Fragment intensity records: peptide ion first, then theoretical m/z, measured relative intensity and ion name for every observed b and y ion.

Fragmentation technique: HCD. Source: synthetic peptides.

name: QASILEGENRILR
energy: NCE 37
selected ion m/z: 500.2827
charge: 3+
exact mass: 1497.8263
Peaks
    175.119	29 y_1
    200.103	5 b_2
    279.198	1 y_4 2+
    287.135	1 b_3
    288.203	6 y_2
    336.219	29 y_5 2+
    400.741	1 y_6 2+
    401.287	6 y_3
    429.251	50 y_7 2+
    493.773	44 y_8 2+
    550.315	100 y_9 2+
    557.388	1 y_4
    606.857	17 y_10 2+
    650.373	56 y_11 2+
    662.865	1 b_12 2+
    671.431	1 y_5
    685.891	14 y_12 2+
    800.474	1 y_6
    857.495	2 y_7
    986.538	1 y_8
    1099.622	1 y_9
$$$$

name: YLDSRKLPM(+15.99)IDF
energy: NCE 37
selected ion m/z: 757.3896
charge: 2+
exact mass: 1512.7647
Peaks
    166.086	49 y_1
    277.155	39 b_2
    281.113	43 y_2
    392.182	22 b_3
    438.751	22 b_7 2+
    487.277	27 b_8 2+
    541.233	9 y_4
    560.795	27 b_9 2+
    635.315	28 b_5
    638.285	24 y_5
    763.410	78 b_6
    876.494	100 b_7
    1120.582	15 b_9
$$$$

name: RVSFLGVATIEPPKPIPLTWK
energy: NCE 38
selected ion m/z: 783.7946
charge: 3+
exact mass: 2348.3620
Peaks
    147.113	56 y_1
    333.192	43 y_2
    380.229	14 b_7 2+
    415.748	12 b_8 2+
    434.240	23 y_3
    466.272	17 b_9 2+
    588.861	41 y_10 2+
    644.377	100 y_5
    660.383	73 b_6
    759.451	44 b_7
    760.448	17 y_13 2+
    830.488	40 b_8
    854.513	61 y_7
    931.536	54 b_9
    982.608	15 y_8
    1044.620	19 b_10
    1079.661	19 y_9
    1173.663	83 b_11
    1176.714	47 y_10
$$$$

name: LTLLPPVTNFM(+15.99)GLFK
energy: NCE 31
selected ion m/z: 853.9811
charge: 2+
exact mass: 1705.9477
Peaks
    147.113	4 y_1
    215.139	12 b_2
    294.181	7 y_2
    328.223	22 b_3
    407.265	2 y_3
    441.307	7 b_4
    585.305	8 y_10 2+
    633.831	100 y_11 2+
    690.373	2 y_12 2+
    872.433	2 y_7
    973.481	10 y_8
    1072.550	3 y_9
    1169.602	11 y_10
    1266.655	76 y_11
$$$$